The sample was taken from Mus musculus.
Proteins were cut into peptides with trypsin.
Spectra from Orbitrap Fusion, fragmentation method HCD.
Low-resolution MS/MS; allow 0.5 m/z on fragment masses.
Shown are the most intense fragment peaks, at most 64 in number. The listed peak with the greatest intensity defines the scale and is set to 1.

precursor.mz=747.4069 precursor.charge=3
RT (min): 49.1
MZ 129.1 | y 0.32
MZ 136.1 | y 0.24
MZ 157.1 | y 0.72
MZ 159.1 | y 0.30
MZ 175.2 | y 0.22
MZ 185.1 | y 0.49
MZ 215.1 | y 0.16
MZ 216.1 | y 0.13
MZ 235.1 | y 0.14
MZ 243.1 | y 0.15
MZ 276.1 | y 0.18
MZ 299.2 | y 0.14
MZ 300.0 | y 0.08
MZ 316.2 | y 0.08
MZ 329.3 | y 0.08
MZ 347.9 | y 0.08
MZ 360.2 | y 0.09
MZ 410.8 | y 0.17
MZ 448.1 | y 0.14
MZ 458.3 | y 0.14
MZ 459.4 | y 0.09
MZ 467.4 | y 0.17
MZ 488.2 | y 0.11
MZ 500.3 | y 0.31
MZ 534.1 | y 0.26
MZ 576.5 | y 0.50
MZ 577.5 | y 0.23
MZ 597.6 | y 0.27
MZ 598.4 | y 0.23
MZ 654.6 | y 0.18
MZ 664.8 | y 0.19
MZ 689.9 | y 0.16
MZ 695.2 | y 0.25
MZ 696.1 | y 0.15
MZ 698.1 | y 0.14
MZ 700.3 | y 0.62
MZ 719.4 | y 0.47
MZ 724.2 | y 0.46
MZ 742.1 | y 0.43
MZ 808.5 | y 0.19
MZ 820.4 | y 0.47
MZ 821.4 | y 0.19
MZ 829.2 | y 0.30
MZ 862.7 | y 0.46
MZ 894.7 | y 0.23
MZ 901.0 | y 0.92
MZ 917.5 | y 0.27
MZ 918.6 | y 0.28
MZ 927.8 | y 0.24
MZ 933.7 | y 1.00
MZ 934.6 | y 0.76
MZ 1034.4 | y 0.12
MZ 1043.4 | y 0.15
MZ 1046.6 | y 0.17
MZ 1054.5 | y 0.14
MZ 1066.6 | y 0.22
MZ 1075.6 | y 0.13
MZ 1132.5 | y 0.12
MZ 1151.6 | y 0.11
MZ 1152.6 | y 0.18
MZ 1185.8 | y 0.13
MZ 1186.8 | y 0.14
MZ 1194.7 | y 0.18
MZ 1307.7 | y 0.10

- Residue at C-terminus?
  The residue is arginine (R).

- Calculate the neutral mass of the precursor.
  2239.199 Da, found by subtracting 1.00728 from the m/z and multiplying the difference by 3.

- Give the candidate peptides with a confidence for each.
  * RPVFPPLSGDQLLTGKEETR: very high

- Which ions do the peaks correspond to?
  175.2 y1, 276.1 y2, 719.4 y6, 360.2 y6^2+, 820.4 y7, 410.8 y7^2+, 933.7 y8, 1046.6 y9, 500.3 b4, 299.2 b5^2+, 347.9 b6^2+, 894.7 b8, 448.1 b8^2+, 1066.6 b10, 1194.7 b11, 1307.7 b12, 654.6 b12^2+, 918.6 b17^2+, 157.1 y1-H2O, 129.1 a1, 467.4 y8^2+ or b9-H2O^2+, 534.1 b10^2+ or y4, 597.6 b5 or b11^2+, 821.4 y7 13C, 934.6 y8 13C

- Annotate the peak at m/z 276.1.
  m/z 276.1 = y2; the last 2 residues (TR), charge 1+.